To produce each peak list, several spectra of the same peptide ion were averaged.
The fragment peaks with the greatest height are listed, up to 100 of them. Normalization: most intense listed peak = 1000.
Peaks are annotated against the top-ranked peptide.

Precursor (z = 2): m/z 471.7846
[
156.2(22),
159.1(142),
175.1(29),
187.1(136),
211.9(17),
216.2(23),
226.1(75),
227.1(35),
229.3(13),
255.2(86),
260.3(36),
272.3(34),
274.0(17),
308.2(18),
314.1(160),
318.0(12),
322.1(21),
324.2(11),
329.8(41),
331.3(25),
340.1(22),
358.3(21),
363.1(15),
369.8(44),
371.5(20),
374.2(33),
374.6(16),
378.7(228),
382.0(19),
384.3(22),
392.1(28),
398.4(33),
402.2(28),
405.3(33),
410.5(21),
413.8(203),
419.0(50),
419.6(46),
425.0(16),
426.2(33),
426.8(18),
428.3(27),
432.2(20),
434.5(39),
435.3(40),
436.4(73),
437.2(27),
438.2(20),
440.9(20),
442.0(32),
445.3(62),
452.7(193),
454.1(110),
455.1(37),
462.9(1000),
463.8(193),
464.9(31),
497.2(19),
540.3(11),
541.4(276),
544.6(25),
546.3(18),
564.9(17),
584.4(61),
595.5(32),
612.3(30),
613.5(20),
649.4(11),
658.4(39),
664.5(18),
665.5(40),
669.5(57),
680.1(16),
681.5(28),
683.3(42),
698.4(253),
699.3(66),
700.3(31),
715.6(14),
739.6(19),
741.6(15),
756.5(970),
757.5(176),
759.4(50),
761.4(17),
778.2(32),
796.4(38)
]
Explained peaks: 260.3: y2 +IK, 331.3: y3 +A, 541.4: y5 +PL, 669.5: y6 +Q, 756.5: y7 +S, 378.7: y7^2, 187.1: b2 +SV, 402.2: b4 +SQ, 612.3: b6 +PL, 683.3: b7 +A, 796.4: b8 +I, 384.3: b4-H2O, 159.1: a2, 584.4: a6, 462.9: prec-H2O^2, 757.5: y7 M+1
Match: SVSQPLAIK [0.99]
PTMs: none | Chemical formula: C42H75N11O13 | Monoisotopic mass: 941.5546 Da | Order taken from the database: S1-V2, P5-L6

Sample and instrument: The material is from Schizosaccharomyces pombe. Precursors were fragmented using CID. The fragment scans are low resolution (about ±0.5 m/z).